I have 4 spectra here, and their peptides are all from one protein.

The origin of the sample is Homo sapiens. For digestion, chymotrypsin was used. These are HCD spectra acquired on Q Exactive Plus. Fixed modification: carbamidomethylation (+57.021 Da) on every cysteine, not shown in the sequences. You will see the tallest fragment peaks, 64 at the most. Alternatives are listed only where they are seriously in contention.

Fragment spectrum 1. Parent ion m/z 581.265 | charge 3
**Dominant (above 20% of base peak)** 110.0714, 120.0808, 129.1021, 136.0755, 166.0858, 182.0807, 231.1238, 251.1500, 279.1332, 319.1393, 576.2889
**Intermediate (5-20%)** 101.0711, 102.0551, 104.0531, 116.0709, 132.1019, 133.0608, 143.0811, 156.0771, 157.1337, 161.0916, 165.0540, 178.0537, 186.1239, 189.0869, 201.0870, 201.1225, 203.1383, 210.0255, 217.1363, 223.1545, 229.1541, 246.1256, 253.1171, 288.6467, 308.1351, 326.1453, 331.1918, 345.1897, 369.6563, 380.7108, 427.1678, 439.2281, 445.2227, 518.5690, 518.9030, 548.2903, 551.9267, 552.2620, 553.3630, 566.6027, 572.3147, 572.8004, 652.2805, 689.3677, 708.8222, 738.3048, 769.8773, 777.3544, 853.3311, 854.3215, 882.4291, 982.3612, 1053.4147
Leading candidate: STHLHLAEDCMKHY
Confidence: 0.99
Explained peaks: 110.0714 is immonium H | 136.0755 is immonium Y | 319.1393 is y2 | 251.1500 is int HL | 576.2889 is b5 | 182.0807 is y1 | 518.9030 is y12 3+ isotope | 518.5690 is y12 3+ | 223.1545 is int HL-CO | 326.1453 is b3 | 161.0916 is a2 | 439.2281 is b4 | 1053.4147 is y8 | 777.3544 is y12 2+ | 652.2805 is y10 2+ | 102.0551 is immonium E | 345.1897 is b6 2+ | 189.0869 is b2 | 689.3677 is b6 | 427.1678 is y6 2+ | 380.7108 is b7 2+ | 853.3311 is y6 | 104.0531 is immonium M | 548.2903 is a5 | 308.1351 is b3-H2O | 288.6467 is b5 2+ | 369.6563 is y5 2+ | 708.8222 is y11 2+ | 738.3048 is y5 | 201.0870 is int AE

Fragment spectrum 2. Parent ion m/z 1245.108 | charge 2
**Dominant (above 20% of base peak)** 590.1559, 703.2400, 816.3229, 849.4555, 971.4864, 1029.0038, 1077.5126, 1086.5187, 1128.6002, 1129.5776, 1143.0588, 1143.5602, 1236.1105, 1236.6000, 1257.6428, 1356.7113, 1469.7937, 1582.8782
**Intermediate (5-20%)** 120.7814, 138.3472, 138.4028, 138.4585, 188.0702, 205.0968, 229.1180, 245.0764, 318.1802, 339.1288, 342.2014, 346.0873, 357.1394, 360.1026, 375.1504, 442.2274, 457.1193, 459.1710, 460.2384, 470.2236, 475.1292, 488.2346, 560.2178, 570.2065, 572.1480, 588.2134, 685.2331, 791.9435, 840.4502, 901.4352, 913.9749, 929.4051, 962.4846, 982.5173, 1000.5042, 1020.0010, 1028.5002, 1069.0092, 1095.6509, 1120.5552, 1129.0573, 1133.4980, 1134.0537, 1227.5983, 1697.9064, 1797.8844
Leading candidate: ETSGIGEARVKEVLLDEDDDLW
Confidence: 0.99
Explained peaks: 1086.5187 is b20 2+ | 1236.6000 is parent-NH3 2+ | 1143.5602 is b21 2+ isotope | 1356.7113 is b13 | 1077.5126 is b20-H2O 2+ | 1469.7937 is b14 | 971.4864 is b18 2+ | 1143.0588 is b21 2+ | 1029.0038 is b19 2+ | 1128.6002 is b11 | 1582.8782 is b15 | 849.4555 is b16 2+ | 1257.6428 is b12 | 1697.9064 is b16 | 357.1394 is b4-H2O | 1000.5042 is b10 | 375.1504 is b4 | 901.4352 is b9 | 460.2384 is a5 | 475.1292 is int DEDD | 205.0968 is y1 | 346.0873 is int DDD | 318.1802 is y2 | 470.2236 is b5-H2O | 459.1710 is int DDDL | 488.2346 is b5 | 1134.0537 is b21-H2O 2+ | 245.0764 is int DE | 342.2014 is int EVL | 913.9749 is b17 2+ | 229.1180 is int EV | 1020.0010 is b19-H2O 2+ | 791.9435 is b15 2+ | 962.4846 is b18-H2O 2+ | 1797.8844 is y15-H2O | 360.1026 is int DED | 1133.4980 is y9 | 840.4502 is b16-H2O 2+

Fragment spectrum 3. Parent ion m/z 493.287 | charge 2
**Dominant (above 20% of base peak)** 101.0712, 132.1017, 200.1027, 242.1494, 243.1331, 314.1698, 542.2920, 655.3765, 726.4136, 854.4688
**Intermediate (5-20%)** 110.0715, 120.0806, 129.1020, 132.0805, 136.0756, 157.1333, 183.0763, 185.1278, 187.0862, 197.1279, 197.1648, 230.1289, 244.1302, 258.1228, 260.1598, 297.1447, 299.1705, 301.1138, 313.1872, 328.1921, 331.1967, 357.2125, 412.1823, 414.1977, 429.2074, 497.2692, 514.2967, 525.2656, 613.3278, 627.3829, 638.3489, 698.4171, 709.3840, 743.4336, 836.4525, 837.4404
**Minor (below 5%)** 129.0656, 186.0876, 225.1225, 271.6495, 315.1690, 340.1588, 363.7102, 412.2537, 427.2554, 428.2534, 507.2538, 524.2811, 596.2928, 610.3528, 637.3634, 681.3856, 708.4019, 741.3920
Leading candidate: KDNALLAQL
Confidence: 0.99
Explained peaks: 655.3765 is b6 | 542.2920 is b5 | 132.1017 is y1 | 242.1494 is y2-H2O | 243.1331 is y2-NH3 | 200.1027 is int AQ | 726.4136 is b7 | 101.0712 is immonium Q | 314.1698 is y3-NH3 | 854.4688 is b8 | 260.1598 is y2 | 429.2074 is b4 | 525.2656 is b5-NH3 | 627.3829 is a6 | 638.3489 is b6-NH3 | 414.1977 is int DNAL | 514.2967 is a5 | 301.1138 is int DNA | 185.1278 is int AL | 244.1302 is b2 | 709.3840 is b7-NH3 | 313.1872 is y3-H2O | 328.1921 is b6 2+ | 299.1705 is int NAL | 698.4171 is a7 | 412.1823 is b4-NH3 | 837.4404 is b8-NH3 | 331.1967 is y3 | 157.1333 is int AL-CO | 271.6495 is b5 2+ | 524.2811 is b5-H2O | 637.3634 is b6-H2O | 412.2537 is int NALL | 427.2554 is y4-NH3 | 363.7102 is b7 2+ | 186.0876 is int NA | 340.1588 is b3-H2O | 708.4019 is b7-H2O

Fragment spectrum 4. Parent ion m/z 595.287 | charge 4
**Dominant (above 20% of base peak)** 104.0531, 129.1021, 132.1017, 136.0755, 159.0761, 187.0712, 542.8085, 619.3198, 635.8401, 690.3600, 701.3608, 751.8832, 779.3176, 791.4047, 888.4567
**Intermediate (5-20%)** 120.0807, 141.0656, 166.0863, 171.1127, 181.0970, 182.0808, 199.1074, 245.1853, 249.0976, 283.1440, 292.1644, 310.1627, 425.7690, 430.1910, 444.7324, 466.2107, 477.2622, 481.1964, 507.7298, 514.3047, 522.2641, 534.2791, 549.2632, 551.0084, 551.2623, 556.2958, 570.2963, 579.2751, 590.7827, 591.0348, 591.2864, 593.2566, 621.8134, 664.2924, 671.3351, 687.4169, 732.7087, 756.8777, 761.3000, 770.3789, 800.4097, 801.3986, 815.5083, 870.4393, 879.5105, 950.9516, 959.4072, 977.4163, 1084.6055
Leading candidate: DAYKADDPTMGEGPDKARSQLL
Confidence: 0.99
Explained peaks: 635.8401 is y12 2+ | 701.3608 is y13 2+ | 779.3176 is b7 | 136.0755 is immonium Y | 159.0761 is a2 | 542.8085 is y10 2+ | 187.0712 is b2 | 104.0531 is immonium M | 751.8832 is y14 2+ | 791.4047 is y15-H2O 2+ | 132.1017 is y1 | 687.4169 is y6 | 800.4097 is y15 2+ | 591.2864 is parent-NH3 4+ isotope | 664.2924 is b6 | 977.4163 is b9 | 171.1127 is int PT-CO | 591.0348 is parent-NH3 4+ | 959.4072 is b9-H2O | 430.1910 is int KADD | 815.5083 is y7 | 292.1644 is int YK | 590.7827 is parent-H2O 4+ | 181.0970 is int PT-H2O | 1084.6055 is y10 | 245.1853 is y2 | 549.2632 is b5 | 199.1074 is int PT | 950.9516 is y18 2+

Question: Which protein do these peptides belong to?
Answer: Syntaxin-binding protein 1 (STXBP1, P61764).

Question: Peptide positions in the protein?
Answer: KDNALLAQL (196-204), DAYKADDPTMGEGPDKARSQLL (210-231), ETSGIGEARVKEVLLDEDDDLW (267-288), STHLHLAEDCMKHY (345-358).

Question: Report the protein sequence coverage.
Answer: Out of 594 residues, 67; that is 11%.